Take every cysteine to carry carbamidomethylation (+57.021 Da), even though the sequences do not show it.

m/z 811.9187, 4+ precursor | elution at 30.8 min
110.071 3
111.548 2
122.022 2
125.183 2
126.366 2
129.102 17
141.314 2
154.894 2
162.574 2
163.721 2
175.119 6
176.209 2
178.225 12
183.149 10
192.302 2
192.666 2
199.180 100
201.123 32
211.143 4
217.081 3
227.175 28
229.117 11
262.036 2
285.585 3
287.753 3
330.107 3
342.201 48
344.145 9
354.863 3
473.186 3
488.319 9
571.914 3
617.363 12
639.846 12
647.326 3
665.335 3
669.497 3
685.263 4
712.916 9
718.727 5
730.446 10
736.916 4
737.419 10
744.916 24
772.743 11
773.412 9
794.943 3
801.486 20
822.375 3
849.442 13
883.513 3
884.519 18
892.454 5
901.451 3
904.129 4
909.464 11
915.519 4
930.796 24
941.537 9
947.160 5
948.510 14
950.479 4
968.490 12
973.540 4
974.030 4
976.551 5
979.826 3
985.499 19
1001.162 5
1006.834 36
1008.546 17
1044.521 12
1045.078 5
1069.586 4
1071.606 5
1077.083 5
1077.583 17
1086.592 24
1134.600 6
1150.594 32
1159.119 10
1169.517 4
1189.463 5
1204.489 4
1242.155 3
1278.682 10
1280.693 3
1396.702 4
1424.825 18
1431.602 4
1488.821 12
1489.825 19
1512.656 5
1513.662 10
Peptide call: LLDIDETEYHADGGKVPIKW[Oxidation]M[Oxidation]ALESILR
Match confidence: 75%
Runners-up: none
Neutral mass: 3243.646 Da
Fragment ions:
199.180 a2
342.201 b3
1006.834 y26+++
201.123 internal SI
1150.594 y9
227.175 b2
930.796 y24+++
1086.592 y9-CH4SO
744.916 y12++
801.486 y7
1489.825 y12 M+1
1424.825 y12-CH4SO
884.519 y8-CH4SO
1008.546 y18++
948.510 y8
849.442 y22+++
1488.821 y12
617.363 y5
1044.521 y27+++
968.490 y25+++
639.846 y10++
772.743 y20+++
229.117 internal LD
730.446 y6
1278.682 y10
183.149 internal PI-CO
712.916 y12-CH4SO++
344.145 internal DID
488.319 y4
175.119 y1
1077.083 y19++
976.551 y18-CH4SO++
1045.078 y19-CH4SO++
892.454 y23+++
915.519 y16++
211.143 internal PI
883.513 y16-CH4SO++
473.186 internal DIDE
110.071 imm H
217.081 internal ES

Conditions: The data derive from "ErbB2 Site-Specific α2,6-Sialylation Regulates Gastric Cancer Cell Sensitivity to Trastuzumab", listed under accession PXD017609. In terms of species, the sample is from Homo sapiens. Conditions of this sample: material: ErbB2 immunoprecipitate, gel band. Digestion was done with trypsin. Which instrument and fragmentation? Orbitrap Fusion and HCD.